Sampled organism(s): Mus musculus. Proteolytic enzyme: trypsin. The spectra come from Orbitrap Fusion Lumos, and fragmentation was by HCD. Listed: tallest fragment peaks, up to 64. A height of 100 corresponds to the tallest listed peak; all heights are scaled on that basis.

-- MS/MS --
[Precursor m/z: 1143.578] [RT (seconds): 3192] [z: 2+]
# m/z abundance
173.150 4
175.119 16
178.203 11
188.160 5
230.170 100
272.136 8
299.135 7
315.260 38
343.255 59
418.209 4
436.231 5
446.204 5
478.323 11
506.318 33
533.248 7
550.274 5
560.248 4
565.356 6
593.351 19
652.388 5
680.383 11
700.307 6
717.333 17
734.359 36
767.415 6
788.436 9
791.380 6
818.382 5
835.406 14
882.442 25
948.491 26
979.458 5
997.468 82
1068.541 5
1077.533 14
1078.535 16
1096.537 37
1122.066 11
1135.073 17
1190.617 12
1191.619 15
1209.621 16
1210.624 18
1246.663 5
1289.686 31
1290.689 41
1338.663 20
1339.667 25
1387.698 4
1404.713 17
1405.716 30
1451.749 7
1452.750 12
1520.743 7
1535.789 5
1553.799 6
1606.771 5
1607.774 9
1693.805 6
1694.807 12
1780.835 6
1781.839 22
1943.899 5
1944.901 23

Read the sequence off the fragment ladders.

The 2+ precursor at m/z 1143.578 corresponds to a neutral mass of 2285.141 Da.

y ions read from the C-terminal end; the starting point is water plus a proton (19.018):
y1 175.119: +156.101 = R
y3 436.231: +261.112 = a gap consistent with F + N
y4 550.274: +114.043 = N
y6 734.359: +184.085 = a gap consistent with P + S
y7 835.406: +101.047 = T
y8 948.491: +113.085 = L/I
y9 1077.533: +129.042 = E
y10 1190.617: +113.084 = L/I
y11 1289.686: +99.069 = V
y12 1404.713: +115.027 = D
y14 1606.771: +202.058 = a gap consistent with A + M, or D + S
y15 1693.805: +87.034 = S
y16 1780.835: +87.030 = S
y17 1943.899: +163.064 = Y
Delta mass, final y ion to intact peptide (MH+): 342.25 = L/I with the terminal +229.16

b ladder, starting at 1.007 for a proton, read from the N-terminus:
b1 343.255: +342.248 = L/I with the terminal +229.16
b2 506.318: +163.063 = Y
b3 593.351: +87.033 = S
b4 680.383: +87.032 = S
b5 767.415: +87.032 = S
b6 882.442: +115.027 = D
b7 997.468: +115.026 = D
b8 1096.537: +99.069 = V
b9 1209.621: +113.084 = L/I
b10 1338.663: +129.042 = E
b11 1451.749: +113.086 = L/I

These singly charged ions give only part of the sequence: (tmt)-LYSSSDDVLELT{184.085}N{261.112}R. L stands for leucine or isoleucine, which have the same mass.

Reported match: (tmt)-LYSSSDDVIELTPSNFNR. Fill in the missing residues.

- PS: calculated 184.085, observed 184.085
- FN: calculated 261.111, observed 261.112
Its calculated mass is 2285.138 Da, and the precursor gives 2285.141.

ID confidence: 99%
Interpreted peaks:
cleaved tag: 230.170
b7: 997.468
b1: 343.255
y11 isotope: 1290.689
a1: 315.260
b8: 1096.537
y6: 734.359
b2: 506.318
y11: 1289.686
y8: 948.491
b10 isotope: 1339.667
b6: 882.442
b10: 1338.663
b3: 593.351
b9 isotope: 1210.624
y6-NH3: 717.333
prec-NH3++: 1135.073
y12: 1404.713
b9: 1209.621
b8-H2O: 1078.535
y1: 175.119
b9-H2O: 1191.619
y9: 1077.533
y7: 835.406
y10: 1190.617
b11 isotope: 1452.750
a2: 478.323
b4: 680.383
y2-NH3: 272.136
y4-NH3: 533.248
internal PSN: 299.135
b11: 1451.749
a3: 565.356
y16: 1780.835
b5: 767.415
y15: 1693.805
y3: 436.231
y17: 1943.899
a4: 652.388
y4: 550.274
internal PSNF: 446.204
y7-NH3: 818.382
a8: 1068.541
b7-H2O: 979.458
y14: 1606.771
y12-NH3: 1387.698
internal PSNFN: 560.248